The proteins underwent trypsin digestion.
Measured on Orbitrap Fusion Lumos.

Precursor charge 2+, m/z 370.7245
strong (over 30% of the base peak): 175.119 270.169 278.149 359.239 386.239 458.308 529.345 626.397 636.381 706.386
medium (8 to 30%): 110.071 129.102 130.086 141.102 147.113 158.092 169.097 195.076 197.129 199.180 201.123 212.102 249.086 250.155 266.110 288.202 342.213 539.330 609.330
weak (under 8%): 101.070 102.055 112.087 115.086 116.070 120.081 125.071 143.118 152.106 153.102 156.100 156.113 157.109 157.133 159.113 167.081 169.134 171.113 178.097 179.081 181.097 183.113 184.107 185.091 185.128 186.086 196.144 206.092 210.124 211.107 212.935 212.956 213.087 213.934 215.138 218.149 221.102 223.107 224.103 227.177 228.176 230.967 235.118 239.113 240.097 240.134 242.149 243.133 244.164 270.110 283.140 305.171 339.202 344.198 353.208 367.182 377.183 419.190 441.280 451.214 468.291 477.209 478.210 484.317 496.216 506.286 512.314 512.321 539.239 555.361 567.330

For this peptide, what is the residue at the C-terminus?
Arginine, symbol R.

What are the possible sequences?
NPAVALR, confident, 99%

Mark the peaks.
ion	m/z
y3+	359.239
y5+	529.345
y4+	458.308
y1+	175.119
y6+	626.397
int(PA)	169.097
y2+	288.202
int(PA-CO)	141.102
b2+	212.102
b3-NH3+	266.110
b2-NH3+	195.076
y1-NH3+	158.092
y3-NH3+	342.213
a2+	184.107
int(AVA)	242.149
b3+	283.140
int(AV)	171.113
int(AL-CO)	157.133
int(AV-CO)	143.118
int(AL)	185.128
imm. R-NH3	112.087
y4-NH3+	441.280
y5-NH3+	512.321
int(PAVA)	339.202
y1-H2O+	157.109